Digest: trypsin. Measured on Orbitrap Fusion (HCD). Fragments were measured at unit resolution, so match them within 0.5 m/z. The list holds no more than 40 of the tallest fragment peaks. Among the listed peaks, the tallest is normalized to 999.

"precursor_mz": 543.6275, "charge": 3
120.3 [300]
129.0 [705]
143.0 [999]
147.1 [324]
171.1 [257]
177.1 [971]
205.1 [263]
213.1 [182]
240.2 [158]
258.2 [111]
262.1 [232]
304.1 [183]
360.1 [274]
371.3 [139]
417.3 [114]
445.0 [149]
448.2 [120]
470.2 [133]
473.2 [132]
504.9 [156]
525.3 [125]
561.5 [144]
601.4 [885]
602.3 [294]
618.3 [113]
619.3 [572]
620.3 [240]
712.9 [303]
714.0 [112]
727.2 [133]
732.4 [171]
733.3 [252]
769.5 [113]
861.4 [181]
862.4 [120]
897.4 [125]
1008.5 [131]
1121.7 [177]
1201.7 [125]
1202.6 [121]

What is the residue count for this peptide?
The peptide has 15 residues.

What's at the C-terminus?
It is lysine (K).

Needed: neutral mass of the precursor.
1627.861 Da [(m/z − 1.00728) × 3].

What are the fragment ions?
147.1 [y1 +K]; 448.2 [y4 +SVD]; 618.3 [y6 +AV]; 733.3 [y7 +D]; 861.4 [y8 +K]; 1008.5 [y9 +F]; 504.9 [y9++]; 1121.7 [y10 +L]; 561.5 [y10++]; 712.9 [y13++ +GFV]; 205.1 [b2 +GF]; 129.0 [y1-H2O]; 177.1 [a2]; 262.1 [y2 or b3]; 120.3 [imm(F)]; 862.4 [y8 13C]

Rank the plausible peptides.
GFGFVLFKDAVSVDK
Match probability: 0.99
Other possibilities: none

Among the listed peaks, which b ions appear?
b2.